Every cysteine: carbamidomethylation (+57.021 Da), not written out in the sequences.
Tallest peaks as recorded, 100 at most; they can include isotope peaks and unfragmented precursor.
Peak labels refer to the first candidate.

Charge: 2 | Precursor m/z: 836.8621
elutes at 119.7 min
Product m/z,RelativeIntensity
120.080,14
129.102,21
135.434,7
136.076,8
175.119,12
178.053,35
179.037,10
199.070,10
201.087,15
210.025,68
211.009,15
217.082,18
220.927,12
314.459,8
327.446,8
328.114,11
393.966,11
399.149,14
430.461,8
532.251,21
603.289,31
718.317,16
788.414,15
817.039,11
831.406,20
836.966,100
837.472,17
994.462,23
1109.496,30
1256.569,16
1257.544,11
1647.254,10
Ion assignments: 175.119 y1; 532.251 y4; 603.289 y5; 718.317 y6; 831.406 y7; 994.462 y8; 1109.496 y9; 1256.569 y10; 217.082 b2; 199.070 b2-H2O; 328.114 b3-H2O; 399.149 b4-H2O; 201.087 int. EA; 120.080 immonium F; 136.076 immonium Y
Peptide: ESEAFDYLDAPMER
Posterior probability: 99%
Error: +0.6 ppm
Backbone bonds with an ion: 9 of 13
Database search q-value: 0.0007
Precursor neutral mass: 1671.710 Da
Residues whose order the peaks leave open: E1-S2, E3-A4, P11-E13

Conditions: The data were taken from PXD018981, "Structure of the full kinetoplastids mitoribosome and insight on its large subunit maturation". Species listed for the study: Leishmania tarentolae and Trypanosoma cruzi cruzi. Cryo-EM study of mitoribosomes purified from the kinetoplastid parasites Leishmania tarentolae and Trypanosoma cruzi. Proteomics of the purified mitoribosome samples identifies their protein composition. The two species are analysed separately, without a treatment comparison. The protease here was trypsin. Source instrument: Q Exactive.